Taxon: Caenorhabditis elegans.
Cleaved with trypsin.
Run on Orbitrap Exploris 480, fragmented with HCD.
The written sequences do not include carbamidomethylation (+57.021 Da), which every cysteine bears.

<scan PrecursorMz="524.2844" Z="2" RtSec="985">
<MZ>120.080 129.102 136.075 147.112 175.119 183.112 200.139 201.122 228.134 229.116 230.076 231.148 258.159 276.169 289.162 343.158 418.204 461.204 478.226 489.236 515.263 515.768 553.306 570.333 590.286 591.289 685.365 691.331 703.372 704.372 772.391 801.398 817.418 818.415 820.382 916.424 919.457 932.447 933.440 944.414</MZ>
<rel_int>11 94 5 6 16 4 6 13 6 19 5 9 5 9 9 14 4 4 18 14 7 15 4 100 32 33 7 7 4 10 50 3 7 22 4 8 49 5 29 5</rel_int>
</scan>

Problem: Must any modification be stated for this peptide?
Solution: No reportable modification.

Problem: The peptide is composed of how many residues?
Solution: The peptide has 9 residues.

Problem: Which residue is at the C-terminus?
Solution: Arginine (R)

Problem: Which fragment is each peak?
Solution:
  120.080 immonium F
  175.119 y1
  258.159 b2-H2O
  276.169 b2
  461.204 b4-NH3
  478.226 b4
  515.768 precursor-NH3(2+)
  553.306 y5-NH3
  570.333 y5
  685.365 y6
  772.391 y7
  919.457 y8

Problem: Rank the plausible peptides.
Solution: KFSDPVAQR
Estimated probability: 99%
Next best: nothing close

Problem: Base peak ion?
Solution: The m/z 570.333 peak is y5, meaning the last 5 residues (PVAQR), charge 1+.